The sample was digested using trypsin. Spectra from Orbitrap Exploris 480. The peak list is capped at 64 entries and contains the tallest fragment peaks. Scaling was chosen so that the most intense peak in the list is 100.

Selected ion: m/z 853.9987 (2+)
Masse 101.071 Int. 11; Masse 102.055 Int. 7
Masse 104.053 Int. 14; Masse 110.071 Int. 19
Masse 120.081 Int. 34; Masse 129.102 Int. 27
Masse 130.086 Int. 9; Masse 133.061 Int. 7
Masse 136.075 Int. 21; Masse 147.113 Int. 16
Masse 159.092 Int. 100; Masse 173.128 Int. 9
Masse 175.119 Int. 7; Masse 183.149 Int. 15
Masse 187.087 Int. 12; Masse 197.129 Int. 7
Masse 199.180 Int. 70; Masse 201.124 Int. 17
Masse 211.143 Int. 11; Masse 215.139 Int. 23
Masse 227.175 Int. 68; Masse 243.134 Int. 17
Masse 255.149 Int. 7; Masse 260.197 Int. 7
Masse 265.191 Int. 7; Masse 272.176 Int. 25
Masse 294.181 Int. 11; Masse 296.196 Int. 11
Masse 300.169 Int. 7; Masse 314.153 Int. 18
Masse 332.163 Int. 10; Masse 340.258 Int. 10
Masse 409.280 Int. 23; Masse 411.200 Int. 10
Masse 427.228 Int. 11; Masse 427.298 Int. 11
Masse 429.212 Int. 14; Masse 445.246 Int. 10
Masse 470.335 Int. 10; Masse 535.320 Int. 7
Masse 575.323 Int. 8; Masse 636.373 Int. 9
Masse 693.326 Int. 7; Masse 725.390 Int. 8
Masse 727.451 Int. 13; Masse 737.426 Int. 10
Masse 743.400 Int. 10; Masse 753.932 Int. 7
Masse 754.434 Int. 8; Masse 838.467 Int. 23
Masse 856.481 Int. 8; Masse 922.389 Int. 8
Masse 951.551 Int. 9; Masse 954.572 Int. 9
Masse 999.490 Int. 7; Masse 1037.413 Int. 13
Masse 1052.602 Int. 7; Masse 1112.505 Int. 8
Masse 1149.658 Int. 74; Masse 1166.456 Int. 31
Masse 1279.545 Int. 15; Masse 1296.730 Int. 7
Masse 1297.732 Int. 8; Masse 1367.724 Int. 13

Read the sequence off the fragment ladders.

Since the precursor at m/z 853.9987 has charge 2+, its neutral mass is 1705.983 Da.

y series from the C-terminal end, starting value H2O + H+ (19.018):
y1 147.113: +128.095 = K
y2 294.181: +147.068 = F
y4 535.320: +241.139 = a gap, perhaps L/I + Q
y5 636.373: +101.053 = T
y6 737.426: +101.053 = T
y7 838.467: +101.041 = T
y8 951.551: +113.084 = L/I
y9 1052.602: +101.051 = T
y10 1149.658: +97.056 = P
y12 1367.724: +218.066 = a gap, perhaps A + M(+15.99), or M + S
From: last y ion; to: whole peptide (MH+); difference: 339.27 = a gap (residues unknown)

b ions, from the N-terminus, starting at a proton (1.007):
b2 227.175: +226.168 = tentatively L/I + L/I
b3 340.258: +113.083 = L/I
b4 427.298: +87.040 = S

Across the two ladders, b 427.298 to the complement of y 1149.658: 131.04 = M

The steps fix {226.168}LSMPTLTTT{241.139}FK, where a mass stands for residues that they leave open. L stands for leucine or isoleucine, which have the same mass.

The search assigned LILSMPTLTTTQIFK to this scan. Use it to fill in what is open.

The gap of 226.168 is LI, calculated 226.168.
The gap of 241.139 is QI, calculated 241.143.
The peptide's calculated mass is 1705.969 Da.

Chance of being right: 0.90
Explained peaks:
  101.071 immonium Q
  104.053 immonium M
  120.081 immonium F
  129.102 y1-H2O
  130.086 y1-NH3
  147.113 y1
  173.128 LS-CO internal
  197.129 TL-H2O internal
  199.180 a2
  201.124 LS internal
  215.139 TL internal
  227.175 b2
  294.181 y2
  314.153 LSM-H2O internal
  332.163 LSM internal
  340.258 b3
  409.280 b4-H2O
  427.298 b4
  445.246 ILSM internal
  535.320 y4
  575.323 y10++
  636.373 y5
  737.426 y6
  838.467 y7
  951.551 y8
  1052.602 y9
  1149.658 y10
  1367.724 y12